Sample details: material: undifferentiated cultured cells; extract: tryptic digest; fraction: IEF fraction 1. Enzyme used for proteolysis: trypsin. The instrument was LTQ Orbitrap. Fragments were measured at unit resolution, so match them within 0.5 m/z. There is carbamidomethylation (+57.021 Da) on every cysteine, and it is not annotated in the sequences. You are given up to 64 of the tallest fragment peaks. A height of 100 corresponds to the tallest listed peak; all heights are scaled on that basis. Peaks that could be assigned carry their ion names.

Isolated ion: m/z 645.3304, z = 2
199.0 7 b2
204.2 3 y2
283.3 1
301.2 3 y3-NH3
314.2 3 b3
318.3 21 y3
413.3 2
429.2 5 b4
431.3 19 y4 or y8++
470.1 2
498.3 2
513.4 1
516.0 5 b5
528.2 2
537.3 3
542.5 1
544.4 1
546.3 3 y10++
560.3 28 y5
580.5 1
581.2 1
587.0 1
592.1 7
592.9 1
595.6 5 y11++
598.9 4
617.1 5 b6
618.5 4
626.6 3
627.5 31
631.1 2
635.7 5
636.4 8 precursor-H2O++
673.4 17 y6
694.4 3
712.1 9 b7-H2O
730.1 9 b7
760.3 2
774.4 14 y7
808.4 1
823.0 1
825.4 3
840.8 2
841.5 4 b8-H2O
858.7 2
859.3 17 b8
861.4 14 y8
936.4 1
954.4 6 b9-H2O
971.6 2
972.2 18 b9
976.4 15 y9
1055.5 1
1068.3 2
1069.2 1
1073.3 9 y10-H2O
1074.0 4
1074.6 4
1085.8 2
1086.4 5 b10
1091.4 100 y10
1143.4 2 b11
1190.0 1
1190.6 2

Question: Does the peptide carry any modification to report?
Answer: No, nothing to report.

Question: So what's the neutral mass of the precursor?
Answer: Neutral mass: 1288.646 Da; formula: (m/z − 1.00728) × 2.

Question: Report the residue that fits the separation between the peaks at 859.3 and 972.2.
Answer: They sit 112.9 apart, and that matches leucine or isoleucine (L/I) (residue mass 113.1).

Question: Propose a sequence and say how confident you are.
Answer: {"VVDDSTLEINGK": "almost certain"}